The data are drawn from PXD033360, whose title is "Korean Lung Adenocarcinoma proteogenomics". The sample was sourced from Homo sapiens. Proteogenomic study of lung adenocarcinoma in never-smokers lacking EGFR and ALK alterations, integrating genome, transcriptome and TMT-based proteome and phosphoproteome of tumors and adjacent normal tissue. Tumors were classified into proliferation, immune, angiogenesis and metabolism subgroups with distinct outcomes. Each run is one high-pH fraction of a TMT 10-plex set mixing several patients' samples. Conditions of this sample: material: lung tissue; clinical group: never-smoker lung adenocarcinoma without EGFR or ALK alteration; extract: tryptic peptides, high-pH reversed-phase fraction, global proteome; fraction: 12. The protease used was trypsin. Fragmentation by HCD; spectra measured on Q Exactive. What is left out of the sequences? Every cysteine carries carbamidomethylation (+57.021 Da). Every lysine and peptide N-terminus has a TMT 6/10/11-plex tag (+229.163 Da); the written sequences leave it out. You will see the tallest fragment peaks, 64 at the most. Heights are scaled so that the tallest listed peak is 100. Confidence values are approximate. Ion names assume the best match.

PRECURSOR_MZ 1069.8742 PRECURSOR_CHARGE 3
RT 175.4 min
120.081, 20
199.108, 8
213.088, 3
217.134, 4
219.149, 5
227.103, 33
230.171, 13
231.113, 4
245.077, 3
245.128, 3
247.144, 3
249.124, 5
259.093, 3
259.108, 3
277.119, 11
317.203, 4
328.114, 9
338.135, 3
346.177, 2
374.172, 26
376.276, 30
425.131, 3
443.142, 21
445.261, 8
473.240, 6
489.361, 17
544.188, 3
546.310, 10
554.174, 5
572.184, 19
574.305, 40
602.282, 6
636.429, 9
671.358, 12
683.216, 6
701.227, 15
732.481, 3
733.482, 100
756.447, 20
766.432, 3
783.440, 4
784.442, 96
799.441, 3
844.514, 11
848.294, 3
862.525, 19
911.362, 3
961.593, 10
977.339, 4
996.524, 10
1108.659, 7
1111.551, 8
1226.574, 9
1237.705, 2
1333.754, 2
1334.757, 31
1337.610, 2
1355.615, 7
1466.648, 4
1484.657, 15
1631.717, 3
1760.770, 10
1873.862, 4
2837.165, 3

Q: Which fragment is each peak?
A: 376.276 y1, 489.361 y2, 636.429 y3, 733.482 y4, 862.525 y5, 961.593 y6, 1108.659 y7, 1237.705 y8, 1334.757 y9, 317.203 b1, 445.261 b2, 574.305 b3, 671.358 b4, 784.442 b5, 996.524 b7, 1111.551 b8, 1226.574 b9, 1355.615 b10, 1484.657 b11, 1631.717 b12, 1760.770 b13, 1873.862 b14, 844.514 y5-18, 766.432 b5-18, 1337.610 b10-18, 1466.648 b11-18, 546.310 a3, 756.447 a5, 199.108 internal EP-28, 213.088 internal PD, 217.134 internal PF-28, 219.149 internal FV-28, 227.103 internal EP, 245.077 internal DE, 245.128 internal PF, 247.144 internal FV, 249.124 internal EF-28, 259.093 internal EE, 259.108 internal EF-18, 277.119 internal EF, 328.114 internal PDD, 374.172 internal PEF, 443.142 internal PDDD, 473.240 internal PEFV, 572.184 internal PDDDE, 602.282 internal PEFVE, 701.227 internal PDDDEE, 120.081 imm. F, 230.171 whole tag

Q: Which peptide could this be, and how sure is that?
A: SQEPLPDDDEEFELPEFVEPFLK (high)